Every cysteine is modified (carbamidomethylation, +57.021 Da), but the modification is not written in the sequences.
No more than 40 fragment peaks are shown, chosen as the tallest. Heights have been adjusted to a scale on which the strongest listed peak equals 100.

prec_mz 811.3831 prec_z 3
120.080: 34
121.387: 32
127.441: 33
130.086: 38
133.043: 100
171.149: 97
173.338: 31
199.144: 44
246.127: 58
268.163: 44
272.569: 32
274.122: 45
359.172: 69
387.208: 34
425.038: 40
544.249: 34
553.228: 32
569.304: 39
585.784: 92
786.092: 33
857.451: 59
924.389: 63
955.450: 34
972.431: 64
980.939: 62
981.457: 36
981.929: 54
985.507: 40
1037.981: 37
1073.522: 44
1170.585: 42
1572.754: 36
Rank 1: VVCLLCDASEDNAQSLLEHMK (prob. 90%)
PTMs: only the fixed ones
Formula: C100H166N28O36S3
Calculated mass: 2431.1182 Da
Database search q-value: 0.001
From protein: Zinc finger protein ztf-7 (ztf-7, Q20448)
Protein positions: 447-467
Species: Caenorhabditis elegans
Precursor neutral mass: 2431.127 Da
Stretches of unproven order: C6-D11, N12-A13, S15-L17, E18-K21
Peaks accounted for:
y4+	544.25
y7+	857.45
y8+	985.51
y10+	1170.59
y16++	924.39
y17++	980.94
b2+	199.14
b3+	359.17
y1-NH3+	130.09
y17-NH3++	972.43
a2+	171.15
internal CL-CO	246.13
internal CL	274.12
imm. C(cam)	133.04

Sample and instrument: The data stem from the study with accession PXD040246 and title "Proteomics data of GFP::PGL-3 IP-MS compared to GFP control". Source organism: Caenorhabditis elegans. Experimental condition: material: embryos; treatment: heat stress (26 °C); extract: GFP-Trap immunoprecipitation. Digestion of the proteins employed trypsin. MS instrument: Orbitrap Exploris 480 | fragmentation: HCD.